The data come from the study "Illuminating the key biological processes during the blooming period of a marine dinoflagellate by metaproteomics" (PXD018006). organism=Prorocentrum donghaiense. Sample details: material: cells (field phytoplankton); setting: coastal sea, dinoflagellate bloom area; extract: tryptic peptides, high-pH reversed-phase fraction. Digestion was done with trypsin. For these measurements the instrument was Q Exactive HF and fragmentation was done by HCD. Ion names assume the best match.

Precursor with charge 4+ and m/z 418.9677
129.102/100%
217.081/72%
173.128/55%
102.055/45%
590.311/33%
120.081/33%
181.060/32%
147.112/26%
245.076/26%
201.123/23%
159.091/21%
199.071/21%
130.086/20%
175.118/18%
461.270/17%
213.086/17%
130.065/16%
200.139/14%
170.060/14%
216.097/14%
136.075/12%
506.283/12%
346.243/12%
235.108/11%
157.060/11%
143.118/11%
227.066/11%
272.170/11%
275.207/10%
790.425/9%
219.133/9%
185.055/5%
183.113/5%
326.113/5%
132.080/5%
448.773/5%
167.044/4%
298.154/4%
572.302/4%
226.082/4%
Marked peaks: 147.112: y1 +K, 275.207: y2 +K, 346.243: y3 +A, 461.270: y4 +D, 590.311: y5 +E, 790.425: y7 +SL, 129.102: y1-H2O, 130.086: y1-NH3, 572.302: y5-H2O, 226.082: b2-H2O, 227.066: b2-NH3, 216.097: a2, 102.055: imm E, 159.091: imm W
Assignment: NEWKPDISLEDAKK (probable, 90%)
Mods: none | Elemental formula: C74H117N19O25 | Cleavages seen: 6 of 13 | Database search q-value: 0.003 | Residues whose order the peaks leave open: N1-I7, S8-L9